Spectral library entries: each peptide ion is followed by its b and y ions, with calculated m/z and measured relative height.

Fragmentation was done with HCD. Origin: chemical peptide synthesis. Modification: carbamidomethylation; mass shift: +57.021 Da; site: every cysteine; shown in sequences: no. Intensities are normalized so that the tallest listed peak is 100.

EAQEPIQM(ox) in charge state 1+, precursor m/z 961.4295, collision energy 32
x=166.053 y=3 y1
x=294.112 y=37 y2
x=329.146 y=9 b3
x=407.196 y=6 y3
x=458.188 y=9 b4
x=504.249 y=100 y4
x=555.241 y=5 b5
x=633.291 y=4 y5
x=668.325 y=5 b6
x=761.350 y=2 y6
x=796.384 y=3 b7

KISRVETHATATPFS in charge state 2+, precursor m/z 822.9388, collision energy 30
x=253.118 y=13 y2
x=350.171 y=100 y3
x=451.219 y=20 y4
x=476.272 y=12 b8^2
x=485.319 y=2 b4
x=511.791 y=23 b9^2
x=562.315 y=29 b10^2
x=597.833 y=46 b11^2
x=623.304 y=3 y6
x=648.357 y=62 b12^2
x=694.341 y=3 y7
x=696.883 y=14 b13^2
x=770.418 y=24 b14^2
x=831.400 y=3 y8
x=932.447 y=3 y9
x=951.537 y=14 b8
x=1022.574 y=14 b9
x=1123.622 y=7 b10
x=1194.659 y=14 b11
x=1295.707 y=31 b12
x=1403.691 y=2 y13

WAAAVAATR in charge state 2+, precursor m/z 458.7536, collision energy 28
x=175.119 y=4 y1
x=258.124 y=54 b2
x=276.167 y=2 y2
x=329.161 y=25 b3
x=347.204 y=7 y3
x=400.198 y=8 b4
x=418.241 y=33 y4
x=499.266 y=3 b5
x=517.309 y=30 y5
x=588.346 y=40 y6
x=659.383 y=100 y7
x=730.421 y=39 y8